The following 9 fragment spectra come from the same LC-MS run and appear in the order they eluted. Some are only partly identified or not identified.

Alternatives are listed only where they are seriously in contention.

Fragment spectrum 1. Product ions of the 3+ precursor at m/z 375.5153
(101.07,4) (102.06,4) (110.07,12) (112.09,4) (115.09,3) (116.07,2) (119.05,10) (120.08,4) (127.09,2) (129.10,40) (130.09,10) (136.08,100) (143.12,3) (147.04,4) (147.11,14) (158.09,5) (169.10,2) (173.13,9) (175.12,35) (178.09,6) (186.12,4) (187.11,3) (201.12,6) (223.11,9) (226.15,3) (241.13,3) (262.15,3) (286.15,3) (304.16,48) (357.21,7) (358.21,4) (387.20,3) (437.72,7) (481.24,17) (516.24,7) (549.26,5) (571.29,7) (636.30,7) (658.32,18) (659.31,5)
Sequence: YSTTRPDER (prob. 95%)
Formula: C46H73N15O18
Error: -1.5 ppm
Matched intensity: 54%
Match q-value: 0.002
Fragment matches: E immonium 102.06 | R-NH3 immonium 112.09 | Y immonium 136.08 | y1-NH3 158.09 | y1 175.12 | a2 223.11 | y2-H2O 286.15 | y2 304.16 | y6^2+ 387.20 | y7^2+ 437.72 | y8^2+ 481.24 | y4 516.24

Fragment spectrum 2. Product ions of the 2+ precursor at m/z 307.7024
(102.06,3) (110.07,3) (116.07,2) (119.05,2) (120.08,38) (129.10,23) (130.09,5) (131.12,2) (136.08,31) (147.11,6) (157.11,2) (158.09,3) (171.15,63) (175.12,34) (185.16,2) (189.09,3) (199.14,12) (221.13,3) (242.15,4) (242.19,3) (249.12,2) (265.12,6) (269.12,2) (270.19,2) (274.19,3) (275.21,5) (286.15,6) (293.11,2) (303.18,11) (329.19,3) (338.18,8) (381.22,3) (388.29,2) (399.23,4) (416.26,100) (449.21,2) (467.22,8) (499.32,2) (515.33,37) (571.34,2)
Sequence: unknown

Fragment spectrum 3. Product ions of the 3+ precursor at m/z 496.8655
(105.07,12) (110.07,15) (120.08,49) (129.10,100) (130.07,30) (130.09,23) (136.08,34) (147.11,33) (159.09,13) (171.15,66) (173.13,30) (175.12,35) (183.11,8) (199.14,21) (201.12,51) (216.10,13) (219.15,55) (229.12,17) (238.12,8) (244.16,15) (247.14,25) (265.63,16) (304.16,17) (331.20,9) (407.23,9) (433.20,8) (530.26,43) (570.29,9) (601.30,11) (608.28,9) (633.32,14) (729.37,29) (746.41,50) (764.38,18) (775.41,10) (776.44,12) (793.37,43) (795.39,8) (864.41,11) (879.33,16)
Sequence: none found

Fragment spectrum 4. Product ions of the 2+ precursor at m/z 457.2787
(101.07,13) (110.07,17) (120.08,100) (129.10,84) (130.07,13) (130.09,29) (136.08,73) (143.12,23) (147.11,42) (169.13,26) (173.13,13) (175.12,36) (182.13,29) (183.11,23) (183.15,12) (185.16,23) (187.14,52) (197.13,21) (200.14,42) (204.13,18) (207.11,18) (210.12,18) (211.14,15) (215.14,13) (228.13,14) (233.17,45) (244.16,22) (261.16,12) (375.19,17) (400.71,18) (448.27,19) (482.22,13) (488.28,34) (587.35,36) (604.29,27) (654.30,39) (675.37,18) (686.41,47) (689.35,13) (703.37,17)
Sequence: QVVVIARE (prob. 80%); anything else (prob. 20%)
Fragment matches: a1 101.07 | a2 200.14 | b2-H2O 210.12 | b2 228.13 | y3 375.19 | prec-H2O^2+ 448.27 | y4 488.28 | y6 686.41

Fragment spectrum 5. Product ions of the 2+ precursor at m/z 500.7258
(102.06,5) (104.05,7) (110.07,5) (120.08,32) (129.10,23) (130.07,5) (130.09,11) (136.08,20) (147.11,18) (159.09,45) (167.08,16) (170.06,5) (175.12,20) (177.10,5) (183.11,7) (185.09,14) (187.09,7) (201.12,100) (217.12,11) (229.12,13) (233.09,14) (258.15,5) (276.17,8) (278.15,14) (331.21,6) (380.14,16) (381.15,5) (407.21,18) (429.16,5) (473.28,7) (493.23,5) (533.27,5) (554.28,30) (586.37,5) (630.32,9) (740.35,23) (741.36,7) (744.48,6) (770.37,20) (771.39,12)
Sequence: EMWFMTR (prob. 95%)
Formula: C45H65N11O11S2
Error: +6.4 ppm
Matched intensity: 35%
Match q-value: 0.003
Fragment matches: a1 102.06 | M immonium 104.05 | F immonium 120.08 | W immonium 159.09 | y1 175.12 | a2 233.09 | y2 276.17 | y3 407.21 | b3-H2O 429.16 | y4 554.28 | y5 740.35

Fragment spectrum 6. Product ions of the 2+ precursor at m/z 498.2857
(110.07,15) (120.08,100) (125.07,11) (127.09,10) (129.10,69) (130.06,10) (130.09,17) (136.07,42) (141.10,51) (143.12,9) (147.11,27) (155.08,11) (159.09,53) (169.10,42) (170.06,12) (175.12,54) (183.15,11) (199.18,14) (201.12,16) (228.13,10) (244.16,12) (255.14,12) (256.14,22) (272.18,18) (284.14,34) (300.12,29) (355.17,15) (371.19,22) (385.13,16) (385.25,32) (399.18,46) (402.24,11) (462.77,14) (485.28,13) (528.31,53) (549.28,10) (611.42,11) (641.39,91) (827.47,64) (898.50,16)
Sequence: no confident match

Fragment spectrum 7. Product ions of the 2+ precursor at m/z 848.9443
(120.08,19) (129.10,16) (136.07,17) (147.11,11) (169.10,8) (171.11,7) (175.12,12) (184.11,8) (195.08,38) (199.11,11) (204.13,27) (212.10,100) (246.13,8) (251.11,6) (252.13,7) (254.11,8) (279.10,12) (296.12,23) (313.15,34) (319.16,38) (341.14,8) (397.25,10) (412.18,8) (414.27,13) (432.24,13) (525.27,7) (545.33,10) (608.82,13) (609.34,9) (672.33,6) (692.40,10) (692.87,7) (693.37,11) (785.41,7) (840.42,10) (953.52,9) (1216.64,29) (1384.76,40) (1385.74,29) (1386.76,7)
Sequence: no reliable match

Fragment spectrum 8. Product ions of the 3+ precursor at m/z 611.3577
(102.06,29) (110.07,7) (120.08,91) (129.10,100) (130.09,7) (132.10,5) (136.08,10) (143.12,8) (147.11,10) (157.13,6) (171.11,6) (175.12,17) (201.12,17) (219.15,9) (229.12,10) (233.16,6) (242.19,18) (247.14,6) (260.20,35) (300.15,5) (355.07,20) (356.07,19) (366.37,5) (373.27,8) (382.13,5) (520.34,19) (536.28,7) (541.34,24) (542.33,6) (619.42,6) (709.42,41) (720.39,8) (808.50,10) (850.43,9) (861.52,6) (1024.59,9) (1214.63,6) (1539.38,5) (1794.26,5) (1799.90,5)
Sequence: KIGEIPAVEEFVFLKL (prob. 99%)
Formula: C89H142N18O23
Error: +1.0 ppm
Matched intensity: 55%
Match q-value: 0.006
Fragment matches: E immonium 102.06 | F immonium 120.08 | y1 132.10 | internal IG-CO 143.12 | internal IG 171.11 | internal VE-CO 201.12 | internal VE 229.12 | b2 242.19 | internal FV 247.14 | y2 260.20 | internal IGE 300.15 | y3 373.27 | y4 520.34 | b5 541.34 | y5 619.42 | b7 709.42 | b8 808.50 | y8 1024.59

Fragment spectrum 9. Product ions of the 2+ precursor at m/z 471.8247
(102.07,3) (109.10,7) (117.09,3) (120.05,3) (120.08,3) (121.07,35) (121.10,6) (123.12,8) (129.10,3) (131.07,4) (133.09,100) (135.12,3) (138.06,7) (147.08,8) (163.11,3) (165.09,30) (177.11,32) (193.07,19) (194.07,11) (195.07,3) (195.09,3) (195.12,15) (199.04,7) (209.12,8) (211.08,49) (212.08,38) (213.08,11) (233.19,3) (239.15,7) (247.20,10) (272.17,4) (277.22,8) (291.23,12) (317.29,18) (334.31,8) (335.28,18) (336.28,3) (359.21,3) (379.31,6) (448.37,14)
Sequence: no reliable match

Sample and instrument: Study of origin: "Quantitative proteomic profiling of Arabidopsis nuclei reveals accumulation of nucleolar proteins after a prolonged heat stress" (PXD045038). This one is from Arabidopsis thaliana. Sample details: strain: Col-0; material: seedling nuclei; time: 15-day-old seedlings; medium: MS medium with 1% sucrose; extract: nuclear protein extract. Enzyme used for proteolysis: trypsin. The measurements were made on Q Exactive Plus.